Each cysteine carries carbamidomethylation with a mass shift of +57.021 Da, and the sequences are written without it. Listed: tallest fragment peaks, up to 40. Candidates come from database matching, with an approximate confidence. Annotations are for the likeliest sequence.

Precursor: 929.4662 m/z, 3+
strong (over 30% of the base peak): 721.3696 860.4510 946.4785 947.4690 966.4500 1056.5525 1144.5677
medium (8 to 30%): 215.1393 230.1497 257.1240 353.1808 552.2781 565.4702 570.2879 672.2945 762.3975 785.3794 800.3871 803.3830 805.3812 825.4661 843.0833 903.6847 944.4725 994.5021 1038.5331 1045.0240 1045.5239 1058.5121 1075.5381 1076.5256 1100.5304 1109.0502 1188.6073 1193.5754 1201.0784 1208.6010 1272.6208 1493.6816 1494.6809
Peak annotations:
721.37 y6
947.47 y8
1075.54 y9
1188.61 y10
994.50 y17++
1045.02 y18++
1109.05 y19++
1144.57 y20++
1208.60 y21++
1272.62 y22++
570.29 b5
1056.55 b9
1058.51 y9-NH3
1100.53 y19-NH3++
353.18 b3-H2O
552.28 b5-H2O
1038.53 b9-H2O
215.14 a2
257.12 internal-QQ
1045.52 y18++ iso1
Sequence: ELQQAQTTRPESTQIQPQ(deam)PGFCIK
Match confidence: 0.70
Could also be: ELQQAQTTRPESTQIQ(deam)PQPGFCIK - 0.20
Protein: PIH1 domain-containing protein 1 (PIH1D1, Q9NWS0)
Observed mass: 2785.377 Da

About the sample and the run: Species sampled: Homo sapiens. Experimental condition: strain: NB4; material: cells; medium: RPMI-1640; method: label-free nanoLC-MS/MS, Q Exactive, Top10 HCD. Peptides were produced with trypsin as the protease. Fragmentation used: HCD.